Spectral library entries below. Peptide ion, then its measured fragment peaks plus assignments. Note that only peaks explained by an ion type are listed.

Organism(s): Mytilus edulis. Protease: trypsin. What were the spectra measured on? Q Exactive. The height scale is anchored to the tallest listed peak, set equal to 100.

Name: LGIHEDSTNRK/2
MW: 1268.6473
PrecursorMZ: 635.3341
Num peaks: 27
110.072 91 Imm-H
129.102 9 y1-H2O
147.112 5 y1
171.113 5 b2
223.156 6 internal IH-CO
239.113 15 internal HE-CO
251.149 13 internal IH
267.109 17 internal HE
380.193 6 internal IHE
382.137 7 internal HED
393.263 17 a4
421.255 13 b4
437.216 5 internal GIHE
484.734 6 y8-H2O++
493.736 100 y8++
518.309 4 y4
562.279 6 b10++
578.789 16 y10++
605.338 38 y5
626.323 13 prec-H2O++
665.324 8 b6
720.363 48 y6
831.394 9 y7-H2O
832.378 10 y7-NH3
849.406 83 y7
969.444 5 y8-NH3
986.463 40 y8
Confidence: probable